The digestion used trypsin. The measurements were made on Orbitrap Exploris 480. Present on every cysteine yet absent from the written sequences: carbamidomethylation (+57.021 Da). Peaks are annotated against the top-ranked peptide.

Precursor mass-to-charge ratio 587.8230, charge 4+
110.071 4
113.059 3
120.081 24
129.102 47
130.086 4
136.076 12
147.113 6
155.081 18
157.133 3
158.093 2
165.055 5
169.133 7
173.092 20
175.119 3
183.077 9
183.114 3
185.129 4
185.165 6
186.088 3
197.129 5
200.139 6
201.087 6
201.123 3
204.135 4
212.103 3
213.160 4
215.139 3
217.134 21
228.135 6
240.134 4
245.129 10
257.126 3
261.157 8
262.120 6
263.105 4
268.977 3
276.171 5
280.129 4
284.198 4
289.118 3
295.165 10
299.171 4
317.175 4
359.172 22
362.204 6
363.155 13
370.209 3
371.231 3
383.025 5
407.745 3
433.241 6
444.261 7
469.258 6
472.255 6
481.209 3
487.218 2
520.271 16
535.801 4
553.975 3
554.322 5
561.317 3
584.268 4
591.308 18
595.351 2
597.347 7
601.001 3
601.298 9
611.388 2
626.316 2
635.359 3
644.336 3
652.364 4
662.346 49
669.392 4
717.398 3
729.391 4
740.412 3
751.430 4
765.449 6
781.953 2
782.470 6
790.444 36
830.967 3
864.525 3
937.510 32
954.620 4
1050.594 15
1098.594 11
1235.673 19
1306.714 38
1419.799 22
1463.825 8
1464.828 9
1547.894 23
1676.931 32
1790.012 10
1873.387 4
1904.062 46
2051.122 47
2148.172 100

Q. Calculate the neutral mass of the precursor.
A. That works out to 2347.263 Da: (m/z − 1.00728) × 4.

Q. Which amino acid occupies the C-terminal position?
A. Residue: lysine (K).

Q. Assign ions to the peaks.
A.
ion	m/z
y1 +K	147.113
y2 +G	204.135
y3 +G	261.157
y4 +T	362.204
y5 +A	433.241
y6 +S	520.271
y7 +A	591.308
y8 +A	662.346
y9 +K	790.444
y10 +F	937.510
y10^2	469.258
y11 +I	1050.594
y12^2 +A	561.317
y13 +N	1235.673
y14 +A	1306.714
y15 +I	1419.799
y16 +K	1547.894
y17 +E	1676.931
y18 +I	1790.012
y18^3	597.347
y19 +N	1904.062
y19^3	635.359
y20 +F	2051.122
y21 +P	2148.172
y22^3 +A	740.412
b2 +EA	201.087
y1-H2O	129.102
y1-NH3	130.086
y8-H2O	644.336
y16-H2O^2	765.449
b2-H2O	183.077
b3-H2O	280.129
a2	173.092
IA-CO internal	157.133
AN-CO internal	158.093
IA internal	185.129
AN internal	186.088
KA internal	200.139
PF-CO internal	217.134
NI internal	228.135
PF internal	245.129
ANA internal	257.126
FN internal	262.120
FK internal	276.171
IAN internal	299.171
PFN internal	359.172
IANA internal	370.209
IEK internal	371.231
PFNI internal	472.255
PFNIE internal	601.298
PFNIEK internal	729.391
F immonium	120.081

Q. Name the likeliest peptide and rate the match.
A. EAPFNIEKIANAIFKAASATGGK
Confidence: confident

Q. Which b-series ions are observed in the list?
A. b2.

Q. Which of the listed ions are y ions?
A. y1, y2, y3, y4, y5, y6, y7, y8, y9, y10, y11, y12, y13, y14, y15, y16, y17, y18, y19, y20, y21 and y22.